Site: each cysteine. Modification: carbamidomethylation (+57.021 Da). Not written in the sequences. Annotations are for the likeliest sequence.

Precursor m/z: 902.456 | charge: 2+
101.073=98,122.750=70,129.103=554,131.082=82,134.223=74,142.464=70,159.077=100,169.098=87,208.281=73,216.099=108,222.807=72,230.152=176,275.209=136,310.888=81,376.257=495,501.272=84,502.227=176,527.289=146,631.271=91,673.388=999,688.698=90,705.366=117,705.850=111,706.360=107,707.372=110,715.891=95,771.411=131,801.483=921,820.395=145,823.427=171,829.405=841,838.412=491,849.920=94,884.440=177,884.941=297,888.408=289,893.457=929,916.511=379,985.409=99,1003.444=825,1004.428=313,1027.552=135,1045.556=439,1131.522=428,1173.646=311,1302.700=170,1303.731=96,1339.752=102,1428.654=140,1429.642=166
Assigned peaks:
y1-H2O 129.10
a2 131.08
b2 159.08
internal PA 169.10
internal SQ 216.10
internal TK 230.15
y2 275.21
y3 376.26
internal KEDK 501.27
b5 502.23
b6 631.27
y6 673.39
y12-NH3^2+ 707.37
y12^2+ 715.89
y7 801.48
b15-H2O^2+ 820.40
y14^2+ 823.43
b15^2+ 829.41
b8 888.41
parent-H2O^2+ 893.46
y8 916.51
b9 1003.44
y9-H2O 1027.55
y9 1045.56
b10 1131.52
y10 1173.65
y11 1302.70
b13 1428.65
Best candidate: ASSQQEKEDKPAETKK
Confidence: 0.90
PTMs: none | Formula: C74H126N22O30 | Theoretical neutral mass: 1802.9010 Da | Share of listed intensity explained: 75% | From protein: LIM domain and actin-binding protein 1 (LIMA1, Q9UHB6) | Location: 512-527 | Taxon: Homo sapiens

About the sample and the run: Derived from Homo sapiens. Recorded for this sample: material: cell line; strain: IOSE397. The protease here was trypsin. Fragmentation by HCD.